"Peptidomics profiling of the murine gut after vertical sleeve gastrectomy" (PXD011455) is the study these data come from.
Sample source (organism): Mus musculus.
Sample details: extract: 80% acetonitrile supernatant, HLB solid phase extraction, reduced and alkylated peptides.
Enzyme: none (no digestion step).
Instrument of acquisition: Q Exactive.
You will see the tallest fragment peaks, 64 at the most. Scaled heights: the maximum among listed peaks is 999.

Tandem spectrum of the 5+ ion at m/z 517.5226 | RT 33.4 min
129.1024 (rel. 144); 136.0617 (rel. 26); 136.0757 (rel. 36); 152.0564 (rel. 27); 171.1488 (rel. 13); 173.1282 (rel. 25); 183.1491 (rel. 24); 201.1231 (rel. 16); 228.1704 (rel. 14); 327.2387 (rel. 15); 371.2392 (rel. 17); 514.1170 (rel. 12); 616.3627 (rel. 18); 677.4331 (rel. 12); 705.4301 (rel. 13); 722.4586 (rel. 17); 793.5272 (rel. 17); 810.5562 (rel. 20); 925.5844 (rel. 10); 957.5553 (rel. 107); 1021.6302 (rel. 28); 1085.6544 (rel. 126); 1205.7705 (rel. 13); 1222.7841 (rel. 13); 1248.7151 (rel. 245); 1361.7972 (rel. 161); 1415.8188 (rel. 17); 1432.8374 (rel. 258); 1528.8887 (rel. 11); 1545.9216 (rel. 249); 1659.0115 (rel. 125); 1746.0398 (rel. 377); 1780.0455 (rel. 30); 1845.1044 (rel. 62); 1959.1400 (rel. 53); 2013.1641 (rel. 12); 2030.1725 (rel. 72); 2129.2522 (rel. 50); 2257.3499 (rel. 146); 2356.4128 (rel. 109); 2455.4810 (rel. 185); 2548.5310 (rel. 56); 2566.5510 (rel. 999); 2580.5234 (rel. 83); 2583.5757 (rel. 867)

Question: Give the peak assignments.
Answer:
mz,ion
957.5553,y8
1085.6544,y9
1248.7151,y10
1361.7972,y11
1432.8374,y12
1545.9216,y13
1659.0115,y14
1746.0398,y15
1845.1044,y16
1959.1400,y17
2030.1725,y18
2129.2522,y19
2257.3499,y20
2356.4128,y21
2455.4810,y22
228.1704,b2
327.2387,b3
925.5844,b9
1222.7841,b12
1415.8188,y12-NH3
1528.8887,y13-NH3
2013.1641,y18-NH3
722.4586,b7-NH3
1021.6302,b10-NH3
1205.7705,b12-NH3
514.1170,precursor-NH3^5
2583.5757,precursor
173.1282,internal SL-CO
201.1231,internal SL
136.0757,immonium Y

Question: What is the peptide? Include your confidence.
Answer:
#1 KVVKVANVSLLALYKGKKERPRS (0.99)

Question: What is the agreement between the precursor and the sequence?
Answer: m/z (calc) = 517.5222; error = +0.7 ppm.

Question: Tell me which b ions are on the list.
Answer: b2, b3, b9 and b12.

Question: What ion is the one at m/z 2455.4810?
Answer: The identity of the m/z 2455.4810 peak is y22: the last 22 residues (VVKVANVSLLALYKGKKERPRS), charge 1+.

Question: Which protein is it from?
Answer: Small ribosomal subunit protein uS12 (Rps23, P62267), residues 121 to 143.